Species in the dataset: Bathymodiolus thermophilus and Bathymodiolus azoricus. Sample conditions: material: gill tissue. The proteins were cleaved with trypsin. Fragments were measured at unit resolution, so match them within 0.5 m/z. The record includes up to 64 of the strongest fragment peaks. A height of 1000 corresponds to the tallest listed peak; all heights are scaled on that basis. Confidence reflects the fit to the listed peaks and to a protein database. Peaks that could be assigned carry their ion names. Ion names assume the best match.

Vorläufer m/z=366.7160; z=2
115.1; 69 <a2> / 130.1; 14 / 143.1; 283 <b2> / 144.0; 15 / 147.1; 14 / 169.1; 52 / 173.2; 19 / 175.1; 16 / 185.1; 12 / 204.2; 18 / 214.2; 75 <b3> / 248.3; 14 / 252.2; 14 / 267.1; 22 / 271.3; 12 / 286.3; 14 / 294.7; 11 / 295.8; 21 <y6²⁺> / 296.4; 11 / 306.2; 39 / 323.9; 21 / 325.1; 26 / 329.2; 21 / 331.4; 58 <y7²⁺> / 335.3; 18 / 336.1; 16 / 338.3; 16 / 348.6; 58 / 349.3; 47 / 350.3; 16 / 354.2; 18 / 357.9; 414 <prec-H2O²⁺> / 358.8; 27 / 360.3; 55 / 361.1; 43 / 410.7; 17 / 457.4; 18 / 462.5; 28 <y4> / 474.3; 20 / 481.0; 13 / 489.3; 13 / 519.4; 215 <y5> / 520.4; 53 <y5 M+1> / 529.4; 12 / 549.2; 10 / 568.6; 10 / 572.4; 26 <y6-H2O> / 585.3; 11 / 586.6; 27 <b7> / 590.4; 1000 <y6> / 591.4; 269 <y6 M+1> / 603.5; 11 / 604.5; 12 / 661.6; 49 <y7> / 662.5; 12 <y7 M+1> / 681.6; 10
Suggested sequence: AAAGTLTK
Confidence in the match: high, 99%
Next best: none found
PTMs: none; Error: -0.4 ppm; Bonds covered: 5 of 7; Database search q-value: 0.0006; Measured neutral mass: 731.417 Da; Residues the ladder does not order: T5-T7